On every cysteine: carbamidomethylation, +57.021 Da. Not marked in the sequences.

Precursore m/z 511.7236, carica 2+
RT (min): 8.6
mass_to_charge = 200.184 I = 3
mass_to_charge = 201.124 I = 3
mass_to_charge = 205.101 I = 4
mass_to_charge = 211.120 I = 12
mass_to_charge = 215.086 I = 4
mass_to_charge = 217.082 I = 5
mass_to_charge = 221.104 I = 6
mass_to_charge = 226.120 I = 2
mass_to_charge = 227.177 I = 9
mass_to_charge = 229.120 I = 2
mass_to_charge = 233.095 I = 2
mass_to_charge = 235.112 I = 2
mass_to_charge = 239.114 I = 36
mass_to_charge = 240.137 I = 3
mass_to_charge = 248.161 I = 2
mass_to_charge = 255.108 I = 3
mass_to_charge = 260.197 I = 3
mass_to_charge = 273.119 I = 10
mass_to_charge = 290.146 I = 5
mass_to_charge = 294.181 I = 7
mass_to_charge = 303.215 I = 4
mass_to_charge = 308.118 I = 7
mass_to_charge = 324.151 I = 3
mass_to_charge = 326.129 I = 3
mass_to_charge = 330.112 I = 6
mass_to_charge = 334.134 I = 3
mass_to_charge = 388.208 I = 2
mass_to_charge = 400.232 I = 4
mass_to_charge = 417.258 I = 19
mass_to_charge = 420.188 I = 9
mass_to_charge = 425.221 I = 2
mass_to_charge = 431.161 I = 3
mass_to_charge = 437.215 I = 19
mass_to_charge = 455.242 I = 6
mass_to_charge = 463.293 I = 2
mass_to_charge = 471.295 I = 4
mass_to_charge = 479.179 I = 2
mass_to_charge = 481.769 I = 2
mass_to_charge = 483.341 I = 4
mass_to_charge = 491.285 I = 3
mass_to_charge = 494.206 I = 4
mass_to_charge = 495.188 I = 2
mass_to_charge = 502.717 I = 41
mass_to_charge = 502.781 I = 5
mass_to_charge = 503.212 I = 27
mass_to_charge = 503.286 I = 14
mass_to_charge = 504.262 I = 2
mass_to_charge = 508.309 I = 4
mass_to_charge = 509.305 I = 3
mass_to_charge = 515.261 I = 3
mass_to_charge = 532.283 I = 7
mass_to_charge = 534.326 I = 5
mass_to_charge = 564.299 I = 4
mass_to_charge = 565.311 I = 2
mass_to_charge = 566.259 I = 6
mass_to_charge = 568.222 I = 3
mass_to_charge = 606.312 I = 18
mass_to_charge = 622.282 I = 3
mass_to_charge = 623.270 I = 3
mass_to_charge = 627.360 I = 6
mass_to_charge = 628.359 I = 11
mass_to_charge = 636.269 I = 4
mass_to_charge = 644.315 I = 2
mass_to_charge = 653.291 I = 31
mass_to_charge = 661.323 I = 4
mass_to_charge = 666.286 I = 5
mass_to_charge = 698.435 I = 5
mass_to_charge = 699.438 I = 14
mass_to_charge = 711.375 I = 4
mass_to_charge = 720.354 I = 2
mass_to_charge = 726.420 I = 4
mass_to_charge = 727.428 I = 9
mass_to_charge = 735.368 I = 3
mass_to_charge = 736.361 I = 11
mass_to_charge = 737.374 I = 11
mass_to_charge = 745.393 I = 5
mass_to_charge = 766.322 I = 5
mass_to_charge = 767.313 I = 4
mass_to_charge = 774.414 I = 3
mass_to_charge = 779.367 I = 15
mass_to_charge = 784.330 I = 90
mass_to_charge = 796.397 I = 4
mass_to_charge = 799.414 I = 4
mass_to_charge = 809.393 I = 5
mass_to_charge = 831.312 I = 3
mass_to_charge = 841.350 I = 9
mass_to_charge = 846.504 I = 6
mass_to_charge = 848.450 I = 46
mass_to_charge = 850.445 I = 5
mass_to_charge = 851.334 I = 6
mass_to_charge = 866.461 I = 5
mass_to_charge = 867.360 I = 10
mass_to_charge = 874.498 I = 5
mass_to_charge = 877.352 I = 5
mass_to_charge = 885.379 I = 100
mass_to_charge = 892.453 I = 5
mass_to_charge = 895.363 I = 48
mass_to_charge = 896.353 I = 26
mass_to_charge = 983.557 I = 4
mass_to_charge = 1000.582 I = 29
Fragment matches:
290.146: y2
437.215: y3
566.259: y4
653.291: y5
784.330: y6
885.379: y7
239.114: b2
273.119: y2-NH3
420.188: y3-NH3
636.269: y5-NH3
766.322: y6-H2O
867.360: y7-H2O
221.104: b2-H2O
568.222: b5-H2O
211.120: a2
502.717: parent-H2O++
503.212: parent-NH3++
205.101: internal-TM-CO
215.086: internal-TM-H2O
217.082: internal-SE
233.095: internal-TM
479.179: internal-SEFD
495.188: internal-MSEF
ID: HTMSEFDR
Confidence: 0.99
Modified residues: none
Elemental formula: C42H63N13O15S
Share of listed intensity explained: 45%
Protein: Basic juvenile hormone-suppressible protein 1 (LOC113509921, A0A6J1WF64)
Location: 224-231
Protein's organism: Galleria mellonella
Measured neutral mass: 1021.433 Da
Residues whose order the peaks leave open: D7-R8

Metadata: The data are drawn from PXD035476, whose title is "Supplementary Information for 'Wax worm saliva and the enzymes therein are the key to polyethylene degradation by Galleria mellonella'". The sample originates from Galleria mellonella. The sample: material: saliva; time: larva; medium: beeswax. Digestion: trypsin. Mass spectrometer: Q Exactive HF.